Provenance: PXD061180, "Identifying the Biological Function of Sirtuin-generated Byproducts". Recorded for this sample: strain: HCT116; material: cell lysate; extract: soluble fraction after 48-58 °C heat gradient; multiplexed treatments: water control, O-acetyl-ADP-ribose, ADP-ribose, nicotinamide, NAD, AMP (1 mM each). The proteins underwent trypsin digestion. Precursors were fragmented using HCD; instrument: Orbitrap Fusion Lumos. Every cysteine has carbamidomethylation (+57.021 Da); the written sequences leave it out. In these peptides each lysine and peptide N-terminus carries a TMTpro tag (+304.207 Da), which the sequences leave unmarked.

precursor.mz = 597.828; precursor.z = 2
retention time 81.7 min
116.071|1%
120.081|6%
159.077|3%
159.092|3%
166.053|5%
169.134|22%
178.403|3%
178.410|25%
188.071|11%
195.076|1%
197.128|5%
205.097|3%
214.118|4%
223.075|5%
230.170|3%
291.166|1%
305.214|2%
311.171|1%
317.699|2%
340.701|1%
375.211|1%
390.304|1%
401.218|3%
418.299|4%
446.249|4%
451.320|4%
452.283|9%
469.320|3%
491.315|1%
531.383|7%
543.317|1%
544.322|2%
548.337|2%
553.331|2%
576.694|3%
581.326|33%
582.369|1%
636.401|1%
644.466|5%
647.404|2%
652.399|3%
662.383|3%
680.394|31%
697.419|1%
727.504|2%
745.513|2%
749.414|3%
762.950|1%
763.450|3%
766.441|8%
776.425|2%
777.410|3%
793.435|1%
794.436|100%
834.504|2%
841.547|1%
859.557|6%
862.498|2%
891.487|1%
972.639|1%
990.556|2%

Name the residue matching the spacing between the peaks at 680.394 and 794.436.
The spacing of 114.042 matches asparagine (N), whose residue mass is 114.043.

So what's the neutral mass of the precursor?
That works out to 1193.641 Da: (m/z − 1.00728) × 2.

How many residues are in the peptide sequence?
Residue count: 7.

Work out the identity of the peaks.
120.081: imm. F, 159.092: imm. W, 169.134: int(PV-CO), 197.128: int(PV), 205.097: y1, 214.118: int(VN), 305.214: cleaved tag, 311.171: int(VNP), 401.218: y3, 452.283: b1, 553.331: a2, 581.326: b2, 652.399: a3, 662.383: b3-H2O, 680.394: b3, 766.441: a4, 776.425: b4-H2O, 777.410: b4-NH3, 794.436: b4, 891.487: b5, 990.556: b6

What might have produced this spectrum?
FEVNPVW (confidence 0.98)

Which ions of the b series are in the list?
b1, b2, b3, b4, b5 and b6.

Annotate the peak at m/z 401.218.
The peak at m/z 401.218 comes from y3, that is, the last 3 residues (PVW), charge 1+.

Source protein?
CTP synthase 1 (CTPS1, P17812), residues 482 to 488.